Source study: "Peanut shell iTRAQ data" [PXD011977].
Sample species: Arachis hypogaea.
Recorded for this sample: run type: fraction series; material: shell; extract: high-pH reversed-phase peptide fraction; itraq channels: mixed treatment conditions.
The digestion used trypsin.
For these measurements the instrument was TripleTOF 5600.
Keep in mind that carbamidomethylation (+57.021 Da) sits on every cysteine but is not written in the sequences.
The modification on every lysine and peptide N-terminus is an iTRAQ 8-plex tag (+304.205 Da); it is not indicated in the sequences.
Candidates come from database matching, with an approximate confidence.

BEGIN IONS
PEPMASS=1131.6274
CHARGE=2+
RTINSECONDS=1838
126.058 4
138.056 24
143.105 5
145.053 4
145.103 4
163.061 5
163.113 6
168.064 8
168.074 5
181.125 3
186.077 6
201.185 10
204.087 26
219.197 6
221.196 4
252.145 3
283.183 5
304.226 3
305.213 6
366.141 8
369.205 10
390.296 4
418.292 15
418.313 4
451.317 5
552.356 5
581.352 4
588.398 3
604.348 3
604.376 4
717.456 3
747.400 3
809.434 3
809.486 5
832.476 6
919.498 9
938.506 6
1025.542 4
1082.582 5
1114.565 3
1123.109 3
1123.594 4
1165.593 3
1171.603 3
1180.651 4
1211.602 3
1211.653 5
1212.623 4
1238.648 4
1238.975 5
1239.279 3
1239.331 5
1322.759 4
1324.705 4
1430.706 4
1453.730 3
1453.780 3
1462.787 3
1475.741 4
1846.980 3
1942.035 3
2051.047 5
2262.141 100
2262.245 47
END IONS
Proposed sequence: LGELDSYEIEGAETK
Match probability: 0.99
Chemical formula: C85[13C]14H160N22[15N]2O35
Precursor error: +22.7 ppm
Matched intensity: 18%
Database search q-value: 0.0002
Neutral mass: 2261.240 Da
Ions assigned: 305.21 (cleaved tag); 390.30 (a1); 418.29 (b1); 451.32 (y1); 552.36 (y2); 717.46 (b4); 832.48 (b5); 919.50 (b6); 938.51 (y6); 1082.58 (b7); 1123.11 (prec-NH3 2+); 1180.65 (y8); 1211.60 (b8); 1324.71 (b9); 1430.71 (y10); 1453.73 (b10)